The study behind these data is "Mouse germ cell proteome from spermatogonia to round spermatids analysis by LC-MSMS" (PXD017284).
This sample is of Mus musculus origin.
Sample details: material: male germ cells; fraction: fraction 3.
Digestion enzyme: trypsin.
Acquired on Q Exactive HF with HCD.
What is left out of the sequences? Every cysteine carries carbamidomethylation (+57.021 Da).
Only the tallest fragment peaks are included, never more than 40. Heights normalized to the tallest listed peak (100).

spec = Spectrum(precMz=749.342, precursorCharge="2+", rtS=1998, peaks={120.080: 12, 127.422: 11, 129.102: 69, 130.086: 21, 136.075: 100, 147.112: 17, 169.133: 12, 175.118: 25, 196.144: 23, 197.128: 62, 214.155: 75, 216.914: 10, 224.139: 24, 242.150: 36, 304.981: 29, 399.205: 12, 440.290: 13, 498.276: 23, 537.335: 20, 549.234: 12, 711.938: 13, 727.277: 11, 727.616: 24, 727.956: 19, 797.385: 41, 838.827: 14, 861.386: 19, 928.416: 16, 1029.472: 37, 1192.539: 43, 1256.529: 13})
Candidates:
* QLYTMTM[+15.9949]DVHSR | 80%
* QLYTM[+15.9949]TMDVHSR | 5%
Protein: RNA cytidine acetyltransferase (Nat10, Q8K224)
Position in protein: 159-170
Species: Mus musculus
Measured neutral mass: 1496.669 Da
Labelled peaks for the first candidate: imm. Y at 136.075, y1 at 175.118, a2 at 214.155, b2-H2O at 224.139, b2 at 242.150, y3 at 399.205, y4 at 498.276, y7-CH4SO at 797.385, y7 at 861.386, y9-CH4SO at 1029.472, y10-CH4SO at 1192.539, y10 at 1256.529